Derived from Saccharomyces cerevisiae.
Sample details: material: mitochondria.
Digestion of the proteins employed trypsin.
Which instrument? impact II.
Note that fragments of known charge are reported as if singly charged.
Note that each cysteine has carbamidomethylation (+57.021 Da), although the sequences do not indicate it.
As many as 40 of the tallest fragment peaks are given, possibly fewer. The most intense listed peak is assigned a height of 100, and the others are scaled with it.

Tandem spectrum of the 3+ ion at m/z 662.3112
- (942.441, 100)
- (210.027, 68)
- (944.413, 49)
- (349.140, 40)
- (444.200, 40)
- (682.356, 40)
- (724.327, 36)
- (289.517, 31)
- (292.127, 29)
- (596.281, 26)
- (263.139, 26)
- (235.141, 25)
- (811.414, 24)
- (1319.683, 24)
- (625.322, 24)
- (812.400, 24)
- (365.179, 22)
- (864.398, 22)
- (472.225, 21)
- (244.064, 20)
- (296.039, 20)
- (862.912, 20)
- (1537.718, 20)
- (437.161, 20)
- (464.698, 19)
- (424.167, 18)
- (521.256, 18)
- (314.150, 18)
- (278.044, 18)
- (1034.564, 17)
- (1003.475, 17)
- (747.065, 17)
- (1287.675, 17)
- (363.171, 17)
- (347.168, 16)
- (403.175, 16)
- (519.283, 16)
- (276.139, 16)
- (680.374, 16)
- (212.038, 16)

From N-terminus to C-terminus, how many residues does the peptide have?
Its length is 16 residues.

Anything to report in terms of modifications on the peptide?
No reportable modification.

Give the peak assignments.
235.141 (a2), 263.139 (b2), 519.283 (y4), 521.256 (y8++), 596.281 (b5), 682.356 (y5), 724.327 (b6), 942.441 (y7), 944.413 (b8)

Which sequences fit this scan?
{"YVDAFQYGVMEYQFPK": 0.99}

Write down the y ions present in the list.
y4, y5, y7 and y8.

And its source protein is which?
Peroxisomal acyl-coenzyme A thioester hydrolase 1 (TES1, P41903), residues 180 to 195.

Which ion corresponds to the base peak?
m/z 942.441 is labelled y7, which refers to the last 7 residues (MEYQFPK), charge 1+.

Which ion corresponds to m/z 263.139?
mz=263.139; ion=b2; description=the first 2 residues (YV), charge 1+